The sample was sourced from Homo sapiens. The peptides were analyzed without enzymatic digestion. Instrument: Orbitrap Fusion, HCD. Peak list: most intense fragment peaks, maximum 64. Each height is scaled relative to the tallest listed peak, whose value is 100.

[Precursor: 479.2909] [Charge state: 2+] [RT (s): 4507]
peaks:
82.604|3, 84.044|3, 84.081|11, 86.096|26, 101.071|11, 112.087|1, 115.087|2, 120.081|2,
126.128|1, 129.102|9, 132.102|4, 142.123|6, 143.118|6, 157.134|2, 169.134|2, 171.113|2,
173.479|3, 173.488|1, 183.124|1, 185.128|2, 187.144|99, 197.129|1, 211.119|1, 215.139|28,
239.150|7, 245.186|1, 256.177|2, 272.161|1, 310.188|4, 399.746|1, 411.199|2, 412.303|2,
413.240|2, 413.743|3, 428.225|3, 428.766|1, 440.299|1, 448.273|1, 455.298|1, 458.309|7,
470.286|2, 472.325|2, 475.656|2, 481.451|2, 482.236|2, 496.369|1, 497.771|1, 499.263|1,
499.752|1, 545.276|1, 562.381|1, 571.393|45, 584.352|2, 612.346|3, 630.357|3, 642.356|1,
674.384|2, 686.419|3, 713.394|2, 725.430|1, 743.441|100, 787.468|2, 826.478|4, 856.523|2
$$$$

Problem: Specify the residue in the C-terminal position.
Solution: It is leucine or isoleucine (L/I).

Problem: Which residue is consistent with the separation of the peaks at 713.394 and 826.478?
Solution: The distance between the peaks is 113.084, which fits the residue mass of leucine or isoleucine (L/I), 113.084.

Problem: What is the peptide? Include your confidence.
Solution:
1) TIGDVRALL (very high)

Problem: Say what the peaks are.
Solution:
86.10 → imm. L/I
112.09 → imm. R-NH3
132.10 → y1
143.12 → int(IG-CO)
157.13 → int(AL-CO)
171.11 → int(IG)
185.13 → int(AL)
187.14 → a2
197.13 → b2-H2O
215.14 → b2
245.19 → y2
256.18 → int(VR)
272.16 → b3
413.74 → b8++
428.23 → int(GDVR)
428.77 → y8++
440.30 → int(VRAL)
455.30 → y4-NH3
470.29 → precursor-H2O++
472.33 → y4
571.39 → y5
642.36 → b6
686.42 → y6
713.39 → b7
725.43 → y7-H2O
743.44 → y7
826.48 → b8
856.52 → y8